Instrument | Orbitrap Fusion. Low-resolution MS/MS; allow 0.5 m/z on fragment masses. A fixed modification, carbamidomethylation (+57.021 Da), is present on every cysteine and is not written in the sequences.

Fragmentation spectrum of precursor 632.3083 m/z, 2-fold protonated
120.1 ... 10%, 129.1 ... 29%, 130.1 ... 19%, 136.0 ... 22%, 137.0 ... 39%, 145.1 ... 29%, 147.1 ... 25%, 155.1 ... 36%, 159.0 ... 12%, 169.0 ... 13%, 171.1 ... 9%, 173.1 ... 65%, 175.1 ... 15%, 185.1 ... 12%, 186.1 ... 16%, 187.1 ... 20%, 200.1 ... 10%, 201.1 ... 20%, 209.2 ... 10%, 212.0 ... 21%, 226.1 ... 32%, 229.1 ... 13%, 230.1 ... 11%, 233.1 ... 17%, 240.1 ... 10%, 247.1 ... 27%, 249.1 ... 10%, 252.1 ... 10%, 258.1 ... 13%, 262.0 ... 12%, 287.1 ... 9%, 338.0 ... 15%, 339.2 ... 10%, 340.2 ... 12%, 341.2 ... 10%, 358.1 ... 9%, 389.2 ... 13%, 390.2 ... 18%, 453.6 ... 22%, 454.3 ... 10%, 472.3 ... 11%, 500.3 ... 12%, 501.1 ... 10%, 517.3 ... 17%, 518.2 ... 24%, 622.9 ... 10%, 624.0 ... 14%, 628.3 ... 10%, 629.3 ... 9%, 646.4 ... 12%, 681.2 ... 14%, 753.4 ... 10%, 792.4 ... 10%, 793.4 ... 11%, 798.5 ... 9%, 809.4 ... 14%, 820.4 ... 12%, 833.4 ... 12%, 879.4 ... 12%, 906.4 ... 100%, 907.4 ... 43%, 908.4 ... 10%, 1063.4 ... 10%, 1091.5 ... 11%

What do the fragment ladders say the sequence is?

Taking the precursor at m/z 632.3083 with its charge of 2+, we get a neutral mass of 1262.602 Da.

Here is the y series, read from the C-terminus and starting from water plus a proton (19.018):
y? 155.1: +136.1 = a stretch that the mass alone does not identify
y? 226.1: +71.0 = A
y? 389.2: +163.1 = Y
y? 517.3: +128.1 = K/Q
y? 646.4: +129.1 = E
y? 809.4: +163.0 = Y
y? 906.4: +97.0 = P
y? 1091.5: +185.1 = a mass that would fit A + N, or G + K/Q
Remaining mass between the last y ion and MH+: 172.1 = a mass that would fit A + T, or D + G

b series read N-terminus first; origin at a proton (1.007):
b2 173.1: +172.1 = a mass that would fit A + T, or D + G
b4 358.1: +185.0 = a mass that would fit A + N, or G + K/Q

These steps get as far as [gap 172.1][gap 185.0]PYE(K/Q)YA[gap 136.1], leaving the gaps open.

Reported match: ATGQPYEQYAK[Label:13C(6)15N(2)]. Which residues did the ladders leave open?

172.1 = AT (calculated 172.085)
185.0 = GQ (calculated 185.080)
136.1 = K[Label:13C(6)15N(2)] (calculated 136.109)
Its calculated mass is 1262.602 Da, and the precursor gives 1262.602.

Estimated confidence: 99%
Fragment matches:
136.0,imm. Y
137.0,y(1)-H2O
145.1,a(2)
155.1,y(1)
173.1,b(2)
209.2,y(2)-NH3
212.0,b(3)-H2O
226.1,y(2)
340.2,b(4)-H2O
358.1,b(4)
389.2,y(3)
500.3,y(4)-NH3
517.3,y(4)
628.3,y(5)-H2O
646.4,y(5)
809.4,y(6)
906.4,y(7)
907.4,y(7) iso1
1091.5,y(9)